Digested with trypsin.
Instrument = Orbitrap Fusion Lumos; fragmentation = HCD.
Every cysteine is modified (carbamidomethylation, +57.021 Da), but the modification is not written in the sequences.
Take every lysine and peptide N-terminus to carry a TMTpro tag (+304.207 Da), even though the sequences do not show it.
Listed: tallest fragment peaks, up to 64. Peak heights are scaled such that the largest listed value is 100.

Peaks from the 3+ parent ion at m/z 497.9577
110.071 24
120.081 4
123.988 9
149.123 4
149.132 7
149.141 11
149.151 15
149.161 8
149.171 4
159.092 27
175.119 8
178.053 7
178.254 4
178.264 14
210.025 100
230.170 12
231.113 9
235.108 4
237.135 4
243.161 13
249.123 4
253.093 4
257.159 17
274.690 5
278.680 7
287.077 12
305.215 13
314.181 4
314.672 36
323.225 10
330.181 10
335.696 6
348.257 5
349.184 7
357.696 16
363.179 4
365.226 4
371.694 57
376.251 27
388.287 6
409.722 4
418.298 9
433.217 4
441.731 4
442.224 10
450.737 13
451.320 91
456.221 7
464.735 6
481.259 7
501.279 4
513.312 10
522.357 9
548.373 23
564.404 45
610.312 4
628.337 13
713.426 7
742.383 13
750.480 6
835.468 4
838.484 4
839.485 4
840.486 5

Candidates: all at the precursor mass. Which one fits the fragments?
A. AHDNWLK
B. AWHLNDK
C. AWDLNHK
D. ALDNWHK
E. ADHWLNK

Candidate A. The matched b and y ions number 11 for A, 2 for B, 2 for C, 2 for D and 4 for E.

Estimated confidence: secure
Labelled peaks: 110.071 = imm H | 159.092 = imm W | 253.093 = HD internal | 257.159 = b2^2+ | 305.215 = whole tag | 314.672 = b3^2+ | 348.257 = a1 | 363.179 = b4-17^2+ | 371.694 = b4^2+ | 376.251 = b1 | 451.320 = y1 | 456.221 = b5-17^2+ | 464.735 = b5^2+ | 513.312 = b2 | 564.404 = y2 | 628.337 = b3 | 742.383 = b4 | 750.480 = y3